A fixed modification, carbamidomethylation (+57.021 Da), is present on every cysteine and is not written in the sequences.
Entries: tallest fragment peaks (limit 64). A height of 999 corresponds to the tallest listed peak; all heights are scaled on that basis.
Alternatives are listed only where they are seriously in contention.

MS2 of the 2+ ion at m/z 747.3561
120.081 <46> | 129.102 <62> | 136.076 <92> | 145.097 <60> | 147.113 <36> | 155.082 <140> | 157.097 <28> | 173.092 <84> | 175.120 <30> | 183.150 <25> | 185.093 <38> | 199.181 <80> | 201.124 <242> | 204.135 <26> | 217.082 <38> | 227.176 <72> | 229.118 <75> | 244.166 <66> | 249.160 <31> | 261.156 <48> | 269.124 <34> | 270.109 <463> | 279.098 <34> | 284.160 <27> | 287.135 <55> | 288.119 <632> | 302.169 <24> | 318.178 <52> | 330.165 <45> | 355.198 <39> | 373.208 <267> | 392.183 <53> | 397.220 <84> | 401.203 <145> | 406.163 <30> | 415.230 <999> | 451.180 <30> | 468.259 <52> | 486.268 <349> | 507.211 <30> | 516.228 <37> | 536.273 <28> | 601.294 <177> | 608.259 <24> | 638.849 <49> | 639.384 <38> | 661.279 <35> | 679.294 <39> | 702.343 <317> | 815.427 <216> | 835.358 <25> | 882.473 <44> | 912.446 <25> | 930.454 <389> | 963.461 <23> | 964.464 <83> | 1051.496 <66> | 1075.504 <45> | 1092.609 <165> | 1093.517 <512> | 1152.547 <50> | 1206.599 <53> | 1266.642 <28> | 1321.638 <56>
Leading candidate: ATDIYDLTDAPGGGK, probability 0.99
PTMs: none
Monoisotopic mass: 1492.7046 Da
Matched intensity: 81%
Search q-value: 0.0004
Taxon: Sordaria macrospora
Observed mass: 1492.698 Da
Order taken from the database: A1-T2
Interpreted peaks:
m/z 415.230: y5
m/z 288.119: b3
m/z 1093.517: y11
m/z 270.109: b3-18
m/z 930.454: y10
m/z 486.268: y6
m/z 702.343: y8
m/z 373.208: a4
m/z 201.124: internal-DI-28
m/z 815.427: y9
m/z 601.294: y7
m/z 401.203: b4
m/z 155.082: b2-18
m/z 136.076: immonium Y
m/z 173.092: b2
m/z 229.118: internal-DI
m/z 129.102: y1-18
m/z 145.097: a2
m/z 1321.638: y13
m/z 392.183: internal-DIY
m/z 1206.599: y12
m/z 318.178: y4
m/z 261.156: y3
m/z 1075.504: y11-18
m/z 330.165: internal-TDI
m/z 679.294: b6
m/z 217.082: internal-TD
m/z 147.113: y1
m/z 661.279: b6-18
m/z 279.098: internal-YD
m/z 269.124: internal-PGGG
m/z 507.211: internal-DIYD
m/z 204.135: y2
m/z 912.446: y10-18

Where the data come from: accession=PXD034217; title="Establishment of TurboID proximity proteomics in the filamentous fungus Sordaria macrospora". The sample was prepared from Sordaria macrospora. Recorded for this sample: material: mycelium; medium: Sordaria Westergaard's medium with 50 nM biotin and 40 mg/L arginine; time: 4 days growth; treatment: biotin boost 10 µM, 30 min; extract: biotin affinity purification (Strep-Tactin). Cleaved with trypsin. The spectra were recorded on Q Exactive HF. Fragment peaks have been charge-reduced to 1+ wherever their charge could be determined.